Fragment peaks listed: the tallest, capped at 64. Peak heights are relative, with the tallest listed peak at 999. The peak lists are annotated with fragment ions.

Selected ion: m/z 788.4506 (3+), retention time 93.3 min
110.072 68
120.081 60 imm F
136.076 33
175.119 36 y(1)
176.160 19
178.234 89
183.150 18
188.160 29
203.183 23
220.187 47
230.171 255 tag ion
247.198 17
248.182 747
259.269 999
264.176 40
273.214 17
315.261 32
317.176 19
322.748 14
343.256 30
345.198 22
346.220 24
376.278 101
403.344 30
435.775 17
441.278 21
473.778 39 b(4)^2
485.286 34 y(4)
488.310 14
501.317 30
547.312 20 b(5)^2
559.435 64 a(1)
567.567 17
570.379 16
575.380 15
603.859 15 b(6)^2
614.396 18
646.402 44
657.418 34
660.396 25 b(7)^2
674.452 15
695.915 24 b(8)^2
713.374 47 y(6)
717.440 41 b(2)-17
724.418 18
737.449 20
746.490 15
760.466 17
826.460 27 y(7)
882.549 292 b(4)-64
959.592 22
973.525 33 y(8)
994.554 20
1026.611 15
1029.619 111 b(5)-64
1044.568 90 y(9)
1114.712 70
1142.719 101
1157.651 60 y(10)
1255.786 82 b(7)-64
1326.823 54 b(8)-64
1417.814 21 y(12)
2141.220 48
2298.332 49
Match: [TMT6plex]-K[TMT6plex]M[Oxidation]PDFLIAFLNNPVNR (90%)
Modified residues: a TMT 6/10/11-plex tag on the N-terminus, a TMT 6/10/11-plex tag on K1 and oxidation on M2; Precursor error: +2.6 ppm; Share of listed intensity explained: 32%; Cleavages seen: 9 of 15; Protein's organism: Bacillus subtilis; Measured neutral mass: 2362.330 Da

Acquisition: The sample was obtained from Bacillus subtilis PY79. Conditions of this sample: strain: PY79; material: mature spores; extract: high pH reversed-phase peptide fraction; fraction: 8. The protease used was trypsin. These spectra were measured on Orbitrap Fusion.